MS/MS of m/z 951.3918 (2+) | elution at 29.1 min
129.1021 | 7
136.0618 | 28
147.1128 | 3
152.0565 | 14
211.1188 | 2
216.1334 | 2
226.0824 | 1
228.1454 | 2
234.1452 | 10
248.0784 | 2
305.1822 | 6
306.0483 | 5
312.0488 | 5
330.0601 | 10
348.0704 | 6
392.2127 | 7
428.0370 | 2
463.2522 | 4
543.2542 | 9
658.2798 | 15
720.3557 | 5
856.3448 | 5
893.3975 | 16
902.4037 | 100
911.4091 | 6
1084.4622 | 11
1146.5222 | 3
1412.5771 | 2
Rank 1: AREADDES(ph)LDEQASASK, probability 99%
Molecular formula: C71H117N22O37P | Precursor error: +0.2 ppm | Cleavages seen: 9 of 16 | Source protein: Cdc42 effector protein 4 (Cdc42ep4, Q9JM96) | Location: 57-73 | Observed mass: 1900.769 Da | Order not shown by the fragments: A1-R2, E3-D5, E7-D10, E11-Q12
Ion assignments:
  147.1128 y1
  234.1452 y2
  305.1822 y3
  392.2127 y4
  463.2522 y5
  720.3557 y7
  228.1454 b2
  543.2542 b5
  658.2798 b6
  129.1021 y1-H2O
  216.1334 y2-H2O
  1146.5222 y11-H3PO4
  211.1188 b2-NH3
  856.3448 b8-H3PO4
  1084.4622 b10-H3PO4
  902.4037 precursor-H3PO4 2+

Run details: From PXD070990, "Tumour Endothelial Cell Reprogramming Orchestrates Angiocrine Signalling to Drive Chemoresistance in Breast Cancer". Source organism: Mus musculus. Experimental condition: strain: MMTV-PyMT tumour-derived cancer cells; material: cultured tumour epithelial cells; time: 2 days; extract: phosphopeptides (TiO2 enrichment). The protease used was trypsin. Mass spectrometer used: Q Exactive.